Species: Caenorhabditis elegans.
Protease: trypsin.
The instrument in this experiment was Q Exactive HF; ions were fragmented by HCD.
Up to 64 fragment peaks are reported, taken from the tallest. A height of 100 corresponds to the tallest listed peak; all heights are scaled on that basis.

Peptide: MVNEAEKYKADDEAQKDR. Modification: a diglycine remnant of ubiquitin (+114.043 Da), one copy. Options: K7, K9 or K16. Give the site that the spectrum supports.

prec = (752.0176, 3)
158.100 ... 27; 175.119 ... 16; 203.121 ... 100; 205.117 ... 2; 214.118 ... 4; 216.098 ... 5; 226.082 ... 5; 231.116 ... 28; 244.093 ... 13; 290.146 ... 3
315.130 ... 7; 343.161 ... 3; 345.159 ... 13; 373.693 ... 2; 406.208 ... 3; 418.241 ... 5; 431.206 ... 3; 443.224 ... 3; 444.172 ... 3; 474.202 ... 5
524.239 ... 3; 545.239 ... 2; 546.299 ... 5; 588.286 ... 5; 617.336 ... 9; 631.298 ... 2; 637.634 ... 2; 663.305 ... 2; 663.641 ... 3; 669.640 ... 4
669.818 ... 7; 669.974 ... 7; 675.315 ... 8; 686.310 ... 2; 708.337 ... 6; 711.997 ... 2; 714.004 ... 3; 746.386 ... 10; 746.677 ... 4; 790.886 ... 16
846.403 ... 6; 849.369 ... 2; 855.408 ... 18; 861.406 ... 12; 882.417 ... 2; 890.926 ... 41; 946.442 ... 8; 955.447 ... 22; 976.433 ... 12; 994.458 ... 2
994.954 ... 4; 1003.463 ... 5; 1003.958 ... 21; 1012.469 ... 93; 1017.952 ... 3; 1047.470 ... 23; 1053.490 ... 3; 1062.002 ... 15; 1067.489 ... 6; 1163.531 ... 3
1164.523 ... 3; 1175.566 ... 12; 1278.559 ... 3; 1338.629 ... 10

It is on K7, making the peptide MVNEAEK(gg)YKADDEAQKDR. A modification at K7 accounts for y11(2+) at 669.818, y10 at 1175.566 and y11 at 1338.629, whereas one at K9 does not. y7 at 861.406, y9 at 1047.470 and y10 at 1175.566 can be matched with the modification on K7, but not with it on K16.

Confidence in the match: 99%
Fragment annotation:
  175.119 y1
  203.121 a2
  214.118 internal VN
  216.098 internal NE-28
  226.082 internal NE-18
  231.116 b2
  244.093 internal NE
  290.146 y2
  315.130 internal NEA
  343.161 internal VNE
  345.159 b3
  373.693 y6(2+)
  406.208 internal K(gg)Y
  418.241 y3
  431.206 y7(2+)
  443.224 internal AEK(gg)
  444.172 internal NEAE
  474.202 b4
  524.239 y9(2+)
  545.239 b5
  546.299 y4
  588.286 y10(2+)
  617.336 y5
  631.298 b10-17(2+)
  669.818 y11(2+)
  675.315 y16(3+)
  708.337 y17(3+)
  746.386 y6
  790.886 y12(2+)
  846.403 y13-18(2+)
  855.408 y13(2+)
  861.406 y7
  882.417 y14-17(2+)
  890.926 y14(2+)
  946.442 y15-18(2+)
  955.447 y15(2+)
  976.433 y8
  1003.463 y16-18(2+)
  1003.958 y16-17(2+)
  1012.469 y16(2+)
  1047.470 y9
  1053.490 y17-17(2+)
  1062.002 y17(2+)
  1175.566 y10
  1338.629 y11